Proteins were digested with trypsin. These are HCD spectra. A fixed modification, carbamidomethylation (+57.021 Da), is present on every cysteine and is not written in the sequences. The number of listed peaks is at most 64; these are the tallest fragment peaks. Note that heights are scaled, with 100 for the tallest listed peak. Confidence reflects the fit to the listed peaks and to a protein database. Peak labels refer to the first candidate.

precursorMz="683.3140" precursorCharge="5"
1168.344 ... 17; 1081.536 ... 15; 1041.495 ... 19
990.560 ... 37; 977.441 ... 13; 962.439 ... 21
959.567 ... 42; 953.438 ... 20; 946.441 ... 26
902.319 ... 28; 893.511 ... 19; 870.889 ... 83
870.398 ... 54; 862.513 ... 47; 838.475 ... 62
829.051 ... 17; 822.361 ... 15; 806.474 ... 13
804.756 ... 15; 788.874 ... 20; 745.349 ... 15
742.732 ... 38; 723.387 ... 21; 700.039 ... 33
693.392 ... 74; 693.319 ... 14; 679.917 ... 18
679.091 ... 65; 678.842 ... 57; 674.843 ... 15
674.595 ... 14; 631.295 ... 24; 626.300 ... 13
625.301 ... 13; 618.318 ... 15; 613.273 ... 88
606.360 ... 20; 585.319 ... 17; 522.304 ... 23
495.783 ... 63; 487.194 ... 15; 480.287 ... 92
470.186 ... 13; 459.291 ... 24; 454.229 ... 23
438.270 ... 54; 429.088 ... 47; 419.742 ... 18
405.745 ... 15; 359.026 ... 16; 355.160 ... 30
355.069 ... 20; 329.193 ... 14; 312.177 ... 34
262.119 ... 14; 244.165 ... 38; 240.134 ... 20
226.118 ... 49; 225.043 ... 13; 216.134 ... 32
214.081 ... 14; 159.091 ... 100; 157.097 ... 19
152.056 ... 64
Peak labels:
- 312.177: y_2 +HR
- 723.387: y_6
- 693.319: y_13^2
- 822.361: y_15^2 +EE
- 870.889: y_16^2 +P
- 613.273: y_17^3 +P
- 679.917: parent-NH3^5
Best hit: SSFNVSDVARPEAAGSPPEEGGCTEGTPAKDHR (low)
Another precursor seems to contribute: KQKPQEVPQENGMEDPSISFSKPK, 4+, precursor 682.84. Ions: y_2 244.165, y_4 459.291, y_5 606.360, y_6 693.392, y_7 806.474, b_7 838.475, y_8 893.511, y_9 990.560